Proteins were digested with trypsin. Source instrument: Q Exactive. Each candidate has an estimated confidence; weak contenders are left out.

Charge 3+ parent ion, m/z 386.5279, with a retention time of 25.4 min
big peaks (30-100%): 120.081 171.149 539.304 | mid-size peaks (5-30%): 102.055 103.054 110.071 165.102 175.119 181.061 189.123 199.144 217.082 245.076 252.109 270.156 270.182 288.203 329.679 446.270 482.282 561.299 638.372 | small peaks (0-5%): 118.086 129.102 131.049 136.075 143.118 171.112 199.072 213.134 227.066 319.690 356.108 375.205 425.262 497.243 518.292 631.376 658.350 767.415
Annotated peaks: 175.119 = y1 | 288.203 = y2 | 425.262 = y3 | 213.134 = y3 2+ | 482.282 = y4 | 539.304 = y5 | 270.156 = y5 2+ | 638.372 = y6 | 319.690 = y6 2+ | 767.415 = y7 | 375.205 = y7-H2O 2+ | 497.243 = y9-NH3 2+ | 217.082 = internal DE-CO | 227.066 = internal DE-H2O | 245.076 = internal DE | 252.109 = internal GGH | 102.055 = Imm-E | 110.071 = Imm-H | 120.081 = Imm-F
Putative peptide: FQDEVGGHIR (more likely than not, 65%); alternatively FQDEVGGHLR (less likely, 35%)
These differ only by I and L, which have the same mass.